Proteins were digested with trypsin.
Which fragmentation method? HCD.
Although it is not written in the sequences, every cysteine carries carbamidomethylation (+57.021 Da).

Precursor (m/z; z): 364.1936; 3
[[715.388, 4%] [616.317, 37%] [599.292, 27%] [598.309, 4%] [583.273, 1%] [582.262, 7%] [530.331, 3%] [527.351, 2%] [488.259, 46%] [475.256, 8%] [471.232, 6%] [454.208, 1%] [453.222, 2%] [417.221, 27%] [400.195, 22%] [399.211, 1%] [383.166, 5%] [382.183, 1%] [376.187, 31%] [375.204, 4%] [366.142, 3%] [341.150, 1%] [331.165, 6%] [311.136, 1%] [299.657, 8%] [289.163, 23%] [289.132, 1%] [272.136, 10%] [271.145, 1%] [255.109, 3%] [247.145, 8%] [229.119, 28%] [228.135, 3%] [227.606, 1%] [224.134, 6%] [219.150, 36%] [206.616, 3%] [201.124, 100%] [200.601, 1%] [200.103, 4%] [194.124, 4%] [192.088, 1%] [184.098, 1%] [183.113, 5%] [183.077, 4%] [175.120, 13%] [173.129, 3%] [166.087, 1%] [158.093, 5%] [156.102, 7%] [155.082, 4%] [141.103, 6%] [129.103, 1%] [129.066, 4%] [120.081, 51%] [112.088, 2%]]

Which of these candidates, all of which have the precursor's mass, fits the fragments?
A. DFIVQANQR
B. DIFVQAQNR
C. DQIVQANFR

Answer: B
Matching the b and y ions to the spectrum gives 7 for A, 9 for B and 1 for C.

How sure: 99%
Assigned peaks: 112.088 [R-NH3 immonium]; 120.081 [F immonium]; 158.093 [y1-NH3+]; 175.120 [y1+]; 200.103 [QA internal]; 200.601 [y3-NH3++]; 201.124 [a2+]; 219.150 [FV-CO internal]; 228.135 [VQ internal]; 229.119 [b2+]; 247.145 [FV internal]; 272.136 [y2-NH3+]; 289.163 [y2+]; 375.204 [FVQ internal]; 376.187 [b3+]; 399.211 [y3-H2O+]; 400.195 [y3-NH3+]; 417.221 [y3+]; 471.232 [y4-NH3+]; 475.256 [b4+]; 488.259 [y4+]; 599.292 [y5-NH3+]; 616.317 [y5+]; 715.388 [y6+]